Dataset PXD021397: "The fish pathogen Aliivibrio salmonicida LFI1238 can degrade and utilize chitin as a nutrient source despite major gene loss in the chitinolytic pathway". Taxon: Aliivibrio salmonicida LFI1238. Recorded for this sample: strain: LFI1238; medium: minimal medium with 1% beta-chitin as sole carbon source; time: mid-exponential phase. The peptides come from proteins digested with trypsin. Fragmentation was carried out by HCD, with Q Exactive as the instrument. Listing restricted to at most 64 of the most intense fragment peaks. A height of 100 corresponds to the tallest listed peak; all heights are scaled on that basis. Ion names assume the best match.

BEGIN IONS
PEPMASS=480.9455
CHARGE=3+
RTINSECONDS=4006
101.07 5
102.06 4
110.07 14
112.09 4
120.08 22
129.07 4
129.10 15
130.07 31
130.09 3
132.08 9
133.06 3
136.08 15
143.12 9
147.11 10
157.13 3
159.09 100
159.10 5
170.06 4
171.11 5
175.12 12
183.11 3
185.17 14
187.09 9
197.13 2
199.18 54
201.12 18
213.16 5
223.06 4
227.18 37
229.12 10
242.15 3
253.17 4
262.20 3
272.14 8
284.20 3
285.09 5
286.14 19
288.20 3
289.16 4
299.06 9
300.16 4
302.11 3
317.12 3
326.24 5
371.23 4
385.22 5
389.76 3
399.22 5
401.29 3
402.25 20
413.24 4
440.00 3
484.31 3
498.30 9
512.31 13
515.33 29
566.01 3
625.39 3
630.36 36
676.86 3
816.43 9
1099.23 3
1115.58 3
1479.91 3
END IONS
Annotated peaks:
| m/z | ion |
|---|---|
| 133.06 | y1 +N |
| 289.16 | y2 +R |
| 402.25 | y3 +L |
| 515.33 | y4 +L |
| 630.36 | y5 +D |
| 816.43 | y6 +W |
| 1115.58 | y9 +ADL |
| 227.18 | b2 +II |
| 326.24 | b3 +V |
| 512.31 | b5 +AD |
| 625.39 | b6 +L |
| 272.14 | y2-NH3 |
| 385.22 | y3-NH3 |
| 498.30 | y4-NH3 |
| 199.18 | a2 |
| 484.31 | a5 |
| 143.12 | int. VA-CO |
| 171.11 | int. VA |
| 185.17 | int. IV-CO |
| 201.12 | int. DL-CO |
| 213.16 | int. IV |
| 229.12 | int. DL |
| 284.20 | int. IVA |
| 286.14 | int. VAD |
| 300.16 | int. ADL |
| 302.11 | int. WD |
| 399.22 | int. IVAD |
| 112.09 | imm R-NH3 |
| 159.09 | imm W |
Call: IIVADLWDLLRN
Confidence: secure
Modified residues: none
Chemical formula: C67H109N17O18
Mass error: +0.7 ppm
Explained intensity: 65%
Species: Aliivibrio salmonicida
Measured neutral mass: 1439.815 Da
Order not fixed by the main ion series: A4-D5